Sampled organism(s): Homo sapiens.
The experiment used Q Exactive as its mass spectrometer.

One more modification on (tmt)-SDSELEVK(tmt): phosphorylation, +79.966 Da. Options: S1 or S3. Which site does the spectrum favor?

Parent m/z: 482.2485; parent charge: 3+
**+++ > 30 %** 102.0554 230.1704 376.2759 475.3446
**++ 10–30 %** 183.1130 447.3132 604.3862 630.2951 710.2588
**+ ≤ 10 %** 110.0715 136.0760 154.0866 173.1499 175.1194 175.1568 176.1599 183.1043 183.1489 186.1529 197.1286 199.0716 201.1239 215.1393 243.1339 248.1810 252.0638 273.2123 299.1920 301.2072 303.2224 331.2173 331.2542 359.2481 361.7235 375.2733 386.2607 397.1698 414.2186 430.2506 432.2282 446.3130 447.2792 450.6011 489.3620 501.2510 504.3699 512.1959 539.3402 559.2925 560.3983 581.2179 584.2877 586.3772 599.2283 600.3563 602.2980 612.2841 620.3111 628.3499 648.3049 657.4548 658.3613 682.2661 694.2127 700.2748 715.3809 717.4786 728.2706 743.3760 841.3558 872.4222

When tested against b1 at 397.1698 and b2 at 512.1959, the placement at S1 holds and the placement at S3 does not. (tmt)-S(ph)DSELEVK(tmt), with S1 as the site.

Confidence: secure
Interpreted peaks: 376.2759 -> y1, 475.3446 -> y2, 604.3862 -> y3, 717.4786 -> y4, 397.1698 -> b1, 512.1959 -> b2, 599.2283 -> b3, 728.2706 -> b4, 841.3558 -> b5, 586.3772 -> y3-H2O, 414.2186 -> b2-H3PO4, 501.2510 -> b3-H3PO4, 581.2179 -> b3-H2O, 630.2951 -> b4-H3PO4, 710.2588 -> b4-H2O, 743.3760 -> b5-H3PO4, 872.4222 -> b6-H3PO4, 700.2748 -> a4, 215.1393 -> int(EL-CO), 243.1339 -> int(EL), 102.0554 -> imm(E), 230.1704 -> cleaved tag